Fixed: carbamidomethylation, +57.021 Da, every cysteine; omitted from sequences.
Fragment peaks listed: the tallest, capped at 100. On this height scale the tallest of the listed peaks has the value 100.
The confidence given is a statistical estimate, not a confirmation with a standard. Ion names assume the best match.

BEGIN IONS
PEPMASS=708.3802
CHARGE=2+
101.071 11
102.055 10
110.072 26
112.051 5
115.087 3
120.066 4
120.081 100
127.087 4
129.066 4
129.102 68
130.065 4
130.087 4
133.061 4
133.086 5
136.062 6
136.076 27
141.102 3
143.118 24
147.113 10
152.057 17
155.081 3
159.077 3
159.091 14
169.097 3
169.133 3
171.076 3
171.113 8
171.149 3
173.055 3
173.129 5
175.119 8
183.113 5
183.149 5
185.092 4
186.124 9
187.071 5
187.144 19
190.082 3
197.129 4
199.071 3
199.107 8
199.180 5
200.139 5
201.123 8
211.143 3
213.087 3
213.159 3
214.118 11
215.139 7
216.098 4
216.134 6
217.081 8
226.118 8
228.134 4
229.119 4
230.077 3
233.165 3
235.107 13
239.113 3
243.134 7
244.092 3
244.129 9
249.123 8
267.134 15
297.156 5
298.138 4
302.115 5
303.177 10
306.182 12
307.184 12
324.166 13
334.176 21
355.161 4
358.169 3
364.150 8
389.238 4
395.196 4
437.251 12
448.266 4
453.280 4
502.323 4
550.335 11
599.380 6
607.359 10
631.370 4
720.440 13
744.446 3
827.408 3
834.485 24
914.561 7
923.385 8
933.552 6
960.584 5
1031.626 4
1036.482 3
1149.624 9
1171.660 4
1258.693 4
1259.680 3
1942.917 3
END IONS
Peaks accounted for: 120.07 y1 +T | 267.13 y2 +F | 324.17 b3 +VSH | 437.25 b4 +L | 550.34 b5 +L | 607.36 b6 +G | 720.44 b7 +I | 834.49 b8 +N | 933.55 b9 +V | 1149.62 b11 +TD | 102.06 y1-H2O | 249.12 y2-H2O | 364.15 y3-H2O | 169.10 b2-H2O | 110.07 imm(H) | 120.08 imm(F)
Proposed sequence: VSHLLGINVTDFT
ID confidence: almost certain
Close rivals: -
Mods: none | Elemental formula: C64H102N16O20 | Error: +0.2 ppm | Explained intensity: 32% | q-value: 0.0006 | Organism: Mus musculus | Precursor neutral mass: 1414.746 Da | Termini: one end was not made by the enzyme | Order taken from the database: V1-H3, T10-D11

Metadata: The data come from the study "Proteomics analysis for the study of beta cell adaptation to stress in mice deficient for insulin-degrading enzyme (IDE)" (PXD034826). Taxon: Mus musculus. Sample conditions: strain: NOD; material: pancreatic islets. Enzyme used for proteolysis: trypsin. The spectra were recorded on timsTOF. The peak lists were processed by MaxQuant, which moves fragments of known charge to their 1+ m/z.